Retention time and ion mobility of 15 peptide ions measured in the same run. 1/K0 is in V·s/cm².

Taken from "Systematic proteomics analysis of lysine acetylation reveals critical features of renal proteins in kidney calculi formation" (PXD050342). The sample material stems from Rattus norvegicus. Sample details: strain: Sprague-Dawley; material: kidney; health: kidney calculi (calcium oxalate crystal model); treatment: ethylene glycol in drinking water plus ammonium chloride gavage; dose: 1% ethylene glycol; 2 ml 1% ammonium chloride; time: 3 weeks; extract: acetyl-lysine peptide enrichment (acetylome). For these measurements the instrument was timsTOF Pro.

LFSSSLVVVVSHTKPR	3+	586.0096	34.6	0.944
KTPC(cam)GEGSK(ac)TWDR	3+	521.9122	10.9	0.775
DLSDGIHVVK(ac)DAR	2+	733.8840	30.2	1.064
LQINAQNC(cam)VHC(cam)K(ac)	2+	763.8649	20.0	1.034
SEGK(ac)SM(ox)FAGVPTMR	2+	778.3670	30.4	1.031
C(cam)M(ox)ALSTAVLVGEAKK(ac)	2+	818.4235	36.5	1.087
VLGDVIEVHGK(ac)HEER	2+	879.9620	21.3	1.193
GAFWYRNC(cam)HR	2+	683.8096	22.2	0.986
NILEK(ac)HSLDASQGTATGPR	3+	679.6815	24.2	0.906
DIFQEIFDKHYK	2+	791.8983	45.4	1.059
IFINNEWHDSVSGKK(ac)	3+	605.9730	29.3	0.844
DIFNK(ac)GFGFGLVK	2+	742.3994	53.6	1.014
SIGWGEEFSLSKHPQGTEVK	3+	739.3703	30.9	0.969
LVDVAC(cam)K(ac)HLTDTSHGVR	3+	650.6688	21.6	0.935
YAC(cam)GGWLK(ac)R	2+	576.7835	27.2	0.909